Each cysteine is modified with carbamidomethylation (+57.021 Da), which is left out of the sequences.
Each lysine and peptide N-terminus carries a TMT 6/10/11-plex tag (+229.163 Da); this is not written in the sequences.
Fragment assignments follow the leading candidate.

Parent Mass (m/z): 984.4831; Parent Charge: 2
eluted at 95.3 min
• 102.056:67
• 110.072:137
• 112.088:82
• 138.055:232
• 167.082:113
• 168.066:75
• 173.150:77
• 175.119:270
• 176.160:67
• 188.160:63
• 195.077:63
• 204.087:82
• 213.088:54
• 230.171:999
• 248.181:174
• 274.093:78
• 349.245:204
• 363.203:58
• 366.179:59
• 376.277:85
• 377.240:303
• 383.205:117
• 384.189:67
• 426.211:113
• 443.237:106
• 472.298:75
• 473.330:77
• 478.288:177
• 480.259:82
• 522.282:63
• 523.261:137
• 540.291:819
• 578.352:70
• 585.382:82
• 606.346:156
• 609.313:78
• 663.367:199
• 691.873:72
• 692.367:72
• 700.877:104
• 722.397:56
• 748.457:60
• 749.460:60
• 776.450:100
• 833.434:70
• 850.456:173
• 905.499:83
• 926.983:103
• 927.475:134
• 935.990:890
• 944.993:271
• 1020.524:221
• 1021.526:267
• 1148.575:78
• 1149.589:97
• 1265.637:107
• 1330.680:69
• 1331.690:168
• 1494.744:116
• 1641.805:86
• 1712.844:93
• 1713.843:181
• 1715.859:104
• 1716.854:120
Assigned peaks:
102.06: E immonium
112.09: R-NH3 immonium
175.12: y1+
230.17: cleaved tag
349.25: a1+
366.18: int PPGN
377.24: b1+
426.21: y4-NH3+
443.24: y4+
478.29: b2+
523.26: y5-NH3+
540.29: y5+
578.35: a3+
606.35: b3+
609.31: y6-H3PO4+
663.37: b4+
722.40: y7-H3PO4+
748.46: a5+
776.45: b5+
850.46: y8-H3PO4+
905.50: b6+
1020.52: b7+
1021.53: b7+ isotope
1148.58: b8+
1330.68: b10-H3PO4+
Proposed sequence: FTQGLEDQLS(ph)PPGNR, probability 99%
Molecular formula: C79[13C]4H132N22[15N]O30P
Species: Mus musculus
Neutral mass: 1966.952 Da
Order taken from the database: L9-S10, P12-N14

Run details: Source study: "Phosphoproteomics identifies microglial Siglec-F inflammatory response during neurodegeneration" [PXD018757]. The sample material stems from Mus musculus. Urea lysis, trypsin digestion, TMT 6/10-plex labelling, pTyr IP plus IMAC, pSer/pThr motif IP, high-pH fractionation, Fe-NTA; nanoLC-MS/MS on Q Exactive Plus/HF-X Orbitrap, HCD. Sample details: method: TMT labelled, phosphopeptide enrichment, LC-MS/MS. The peptides result from digestion with trypsin. Fragmentation used: HCD.